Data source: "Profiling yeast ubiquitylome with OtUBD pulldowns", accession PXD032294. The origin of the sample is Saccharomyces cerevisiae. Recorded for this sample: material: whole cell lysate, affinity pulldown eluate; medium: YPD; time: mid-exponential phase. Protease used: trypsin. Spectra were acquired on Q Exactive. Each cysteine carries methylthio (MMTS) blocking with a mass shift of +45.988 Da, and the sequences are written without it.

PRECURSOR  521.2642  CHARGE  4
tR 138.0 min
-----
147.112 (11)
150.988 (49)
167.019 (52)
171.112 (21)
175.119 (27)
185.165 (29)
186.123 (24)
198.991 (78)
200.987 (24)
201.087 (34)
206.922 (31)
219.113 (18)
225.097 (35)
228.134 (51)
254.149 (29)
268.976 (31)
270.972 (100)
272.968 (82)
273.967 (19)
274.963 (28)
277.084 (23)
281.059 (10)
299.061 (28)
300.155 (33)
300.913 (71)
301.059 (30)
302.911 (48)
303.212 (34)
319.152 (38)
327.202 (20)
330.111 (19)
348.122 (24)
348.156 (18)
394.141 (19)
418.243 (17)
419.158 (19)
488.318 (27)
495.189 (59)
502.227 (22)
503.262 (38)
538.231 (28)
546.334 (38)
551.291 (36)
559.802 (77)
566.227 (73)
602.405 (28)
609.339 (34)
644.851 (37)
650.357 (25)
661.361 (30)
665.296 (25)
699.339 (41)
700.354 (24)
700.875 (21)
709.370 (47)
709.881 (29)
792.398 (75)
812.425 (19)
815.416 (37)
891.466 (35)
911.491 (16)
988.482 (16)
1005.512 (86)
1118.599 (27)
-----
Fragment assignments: 147.112 y1; 219.113 b2; 300.155 int AVE; 303.212 y2; 327.202 int VIN; 330.111 int AEM(ox)-H2O; 348.122 int AEM(ox); 348.156 b3; 418.243 y3; 419.158 int AEM(ox)A; 495.189 b4; 502.227 b5-CH4SO; 503.262 y8++; 538.231 a5; 546.334 y4; 551.291 y9-NH3++; 559.802 y9++; 566.227 b5; 609.339 y10++; 644.851 y11++; 661.361 y5; 665.296 b6; 700.875 y12-NH3++; 709.370 y12++; 792.398 y6; 891.466 y7; 988.482 y8-NH3; 1005.512 y8; 1118.599 y9
Proposed peptide: FAEM(ox)AVEAVINVMDKDRK 0.99
PTMs: oxidation on M4; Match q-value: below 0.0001; Order not shown by the fragments: F1-A2